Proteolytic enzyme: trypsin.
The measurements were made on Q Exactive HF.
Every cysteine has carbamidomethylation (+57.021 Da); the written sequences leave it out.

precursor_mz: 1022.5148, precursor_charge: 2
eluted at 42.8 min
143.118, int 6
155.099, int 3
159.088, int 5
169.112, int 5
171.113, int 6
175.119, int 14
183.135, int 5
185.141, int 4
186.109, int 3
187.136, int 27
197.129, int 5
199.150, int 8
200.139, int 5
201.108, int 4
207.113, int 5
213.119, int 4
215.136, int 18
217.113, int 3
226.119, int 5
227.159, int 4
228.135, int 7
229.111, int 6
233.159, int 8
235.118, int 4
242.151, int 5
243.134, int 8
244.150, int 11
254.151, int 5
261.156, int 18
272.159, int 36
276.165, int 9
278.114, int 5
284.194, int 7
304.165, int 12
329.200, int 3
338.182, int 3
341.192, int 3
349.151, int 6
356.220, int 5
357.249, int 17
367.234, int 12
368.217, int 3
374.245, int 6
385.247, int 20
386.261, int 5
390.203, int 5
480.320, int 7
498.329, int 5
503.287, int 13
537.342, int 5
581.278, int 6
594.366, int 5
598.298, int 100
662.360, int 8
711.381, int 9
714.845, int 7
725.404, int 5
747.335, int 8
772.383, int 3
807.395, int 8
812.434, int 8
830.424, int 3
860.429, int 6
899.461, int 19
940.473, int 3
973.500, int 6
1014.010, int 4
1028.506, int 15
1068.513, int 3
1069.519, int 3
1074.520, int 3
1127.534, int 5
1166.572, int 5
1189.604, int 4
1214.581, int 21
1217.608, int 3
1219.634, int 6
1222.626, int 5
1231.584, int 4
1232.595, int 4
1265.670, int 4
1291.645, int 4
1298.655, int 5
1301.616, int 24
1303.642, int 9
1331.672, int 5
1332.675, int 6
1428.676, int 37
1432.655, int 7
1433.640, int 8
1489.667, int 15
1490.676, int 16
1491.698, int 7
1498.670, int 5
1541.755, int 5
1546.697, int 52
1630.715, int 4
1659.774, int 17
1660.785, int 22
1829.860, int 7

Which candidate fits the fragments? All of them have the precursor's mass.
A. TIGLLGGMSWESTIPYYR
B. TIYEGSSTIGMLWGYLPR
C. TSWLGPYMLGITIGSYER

A fits best.

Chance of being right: 99%
Peak assignments: y4 = 598.30, y13 = 1546.70, b3 = 272.16, y10 = 1301.62, y14 isotope = 1660.79, y9 = 1214.58, b4 = 385.25, y7 = 899.46, b2 = 215.14, a4 = 357.25, y14 = 1659.77, y12 isotope = 1490.68, y12 = 1489.67, y8 = 1028.51, y1 = 175.12, b4-H2O = 367.23, y5 = 711.38, y6 = 812.43, b5-H2O = 480.32, internal-IGL = 284.19, y11 = 1432.66, internal-LGG = 228.14, internal-IG = 171.11, internal-IG-CO = 143.12, y4-NH3 = 581.28, b7-H2O = 594.37, b3-H2O = 254.15, b8-H2O = 725.40, b2-H2O = 197.13, b6-H2O = 537.34, b5 = 498.33, b12 = 1232.60, prec-NH3^2+ = 1014.01, y2 = 338.18